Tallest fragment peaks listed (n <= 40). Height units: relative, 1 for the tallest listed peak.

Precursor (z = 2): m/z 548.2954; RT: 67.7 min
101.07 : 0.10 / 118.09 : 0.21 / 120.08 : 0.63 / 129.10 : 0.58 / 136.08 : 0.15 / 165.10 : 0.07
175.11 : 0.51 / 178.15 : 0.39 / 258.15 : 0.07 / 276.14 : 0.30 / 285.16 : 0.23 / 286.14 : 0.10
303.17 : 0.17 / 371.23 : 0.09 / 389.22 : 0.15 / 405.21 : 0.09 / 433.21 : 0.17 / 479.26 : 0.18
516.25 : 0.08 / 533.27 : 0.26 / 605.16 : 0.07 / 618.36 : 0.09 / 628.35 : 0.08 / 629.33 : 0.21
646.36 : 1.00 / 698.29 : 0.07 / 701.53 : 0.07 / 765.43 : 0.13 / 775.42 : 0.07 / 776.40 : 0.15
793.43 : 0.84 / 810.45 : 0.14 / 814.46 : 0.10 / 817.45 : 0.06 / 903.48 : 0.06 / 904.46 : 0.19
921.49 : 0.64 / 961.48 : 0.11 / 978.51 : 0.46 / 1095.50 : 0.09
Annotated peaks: Imm-Q = 101.07, y1 = 118.09, Imm-F = 120.08, y2 = 175.11, b2 = 258.15, internal FQ = 276.14, y3-H2O = 285.16, y3-NH3 = 286.14, y3 = 303.17, internal FQL = 389.22, b3 = 405.21, y4-NH3 = 433.21, b4-NH3 = 516.25, b4 = 533.27, a5 = 618.36, b5-H2O = 628.35, b5-NH3 = 629.33, b5 = 646.36, a6 = 765.43, b6-H2O = 775.42, b6-NH3 = 776.40, b6 = 793.43, b7-H2O = 903.48, b7-NH3 = 904.46, b7 = 921.49, b8-NH3 = 961.48, b8 = 978.51
Sequence: KEFQLFQGV - confident
Backbone bonds with an ion: 7 of 8
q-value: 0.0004
Measured neutral mass: 1094.576 Da

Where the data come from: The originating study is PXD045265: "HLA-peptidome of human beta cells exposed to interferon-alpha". Taxonomy: Homo sapiens. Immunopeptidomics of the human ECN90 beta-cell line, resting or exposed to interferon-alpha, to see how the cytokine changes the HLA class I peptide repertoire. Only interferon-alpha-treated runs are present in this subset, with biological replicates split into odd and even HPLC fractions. Sample preparation did not include digestion with a protease. The spectra were recorded on Q Exactive HF.